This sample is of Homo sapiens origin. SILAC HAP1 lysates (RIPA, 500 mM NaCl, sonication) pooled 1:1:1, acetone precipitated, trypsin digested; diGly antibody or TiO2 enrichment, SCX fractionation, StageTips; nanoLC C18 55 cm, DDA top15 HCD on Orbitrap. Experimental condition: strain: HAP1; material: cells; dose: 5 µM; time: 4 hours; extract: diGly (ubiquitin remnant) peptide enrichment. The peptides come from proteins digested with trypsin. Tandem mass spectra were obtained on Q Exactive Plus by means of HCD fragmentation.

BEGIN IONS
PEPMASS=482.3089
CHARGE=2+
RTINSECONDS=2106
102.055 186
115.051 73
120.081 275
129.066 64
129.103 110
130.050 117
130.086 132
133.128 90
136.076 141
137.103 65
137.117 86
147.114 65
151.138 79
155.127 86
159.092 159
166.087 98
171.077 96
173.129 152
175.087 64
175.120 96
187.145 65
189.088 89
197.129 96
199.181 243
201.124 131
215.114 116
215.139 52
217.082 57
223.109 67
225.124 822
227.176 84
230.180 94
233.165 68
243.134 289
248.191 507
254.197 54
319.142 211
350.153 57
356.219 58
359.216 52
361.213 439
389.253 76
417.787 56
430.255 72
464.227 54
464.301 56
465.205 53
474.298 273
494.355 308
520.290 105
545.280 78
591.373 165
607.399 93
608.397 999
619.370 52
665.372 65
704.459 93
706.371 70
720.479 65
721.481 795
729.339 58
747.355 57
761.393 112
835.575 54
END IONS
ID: ELK[Label:13C(6)15N(2)]K[Label:13C(6)15N(2)]FFK[Label:13C(6)15N(2)]
Estimated confidence: 0.50
Other contenders: anything else - 0.50
Matched peaks: {"225.12": "b2-H2O", "721.48": "y5", "243.13": "b2", "120.08": "Imm-F", "102.06": "a1", "704.46": "y5-NH3", "155.13": "y1", "137.12": "y1-H2O", "417.79": "y6²⁺", "215.14": "a2"}